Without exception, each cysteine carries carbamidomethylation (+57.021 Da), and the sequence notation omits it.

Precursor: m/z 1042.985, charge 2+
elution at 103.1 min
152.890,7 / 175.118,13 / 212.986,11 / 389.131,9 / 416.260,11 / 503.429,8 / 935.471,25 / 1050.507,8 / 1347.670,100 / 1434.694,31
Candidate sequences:
  VSADDYSPSLDWAFDVAAR - 0.90
Theoretical neutral mass: 2083.9487 Da
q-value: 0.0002
Order not shown by the fragments: V1-Y6, P8-L10, W12-D15, V16-A18
Interpreted peaks: 175.12 = y(1) | 389.13 = SADD internal | 416.26 = y(4) | 935.47 = y(8) | 1050.51 = y(9) | 1347.67 = y(12) | 1434.69 = y(13)

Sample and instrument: The material is from Microbacterium sp. Sample conditions: strain: HG3. Digestion was done with trypsin. Which instrument? Q Exactive HF.